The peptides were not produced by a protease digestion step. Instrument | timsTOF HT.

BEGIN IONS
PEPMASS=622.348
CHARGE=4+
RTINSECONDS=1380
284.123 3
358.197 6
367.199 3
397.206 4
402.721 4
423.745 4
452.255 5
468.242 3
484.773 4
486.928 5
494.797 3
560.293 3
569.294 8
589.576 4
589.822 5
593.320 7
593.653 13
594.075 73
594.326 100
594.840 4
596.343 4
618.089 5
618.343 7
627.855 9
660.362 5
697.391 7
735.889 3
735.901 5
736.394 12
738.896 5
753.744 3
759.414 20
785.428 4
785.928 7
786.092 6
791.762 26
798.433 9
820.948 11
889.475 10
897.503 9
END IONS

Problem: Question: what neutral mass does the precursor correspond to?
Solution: 2485.363 Da. Working: subtract the proton mass 1.00728 from the m/z, then multiply by 4.

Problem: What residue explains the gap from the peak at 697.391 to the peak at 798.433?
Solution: Observed 101.042, residue mass 101.048, matched to threonine (T).

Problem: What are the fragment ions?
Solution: 284.123 [PGE internal] | 397.206 [b4] | 423.745 [b8²⁺] | 468.242 [PGELA internal] | 484.773 [y9²⁺] | 569.294 [y5] | 593.320 [y17³⁺] | 593.653 [y17³⁺ M+1] | 594.075 [y23⁴⁺] | 594.326 [y23⁴⁺ M+1] | 596.343 [PGELAK internal] | 618.089 [p-NH3⁴⁺] | 618.343 [p-NH3⁴⁺ M+1] | 627.855 [y12²⁺] | 697.391 [y6] | 735.889 [y14²⁺] | 759.414 [y22³⁺] | 785.428 [y15²⁺] | 785.928 [y15²⁺ M+1] | 791.762 [y23³⁺] | 798.433 [y7] | 820.948 [y16²⁺] | 889.475 [y17²⁺] | 897.503 [y8]

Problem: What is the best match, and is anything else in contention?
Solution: LPGELAKHAVSEGTKAVTKYTSAK [99%]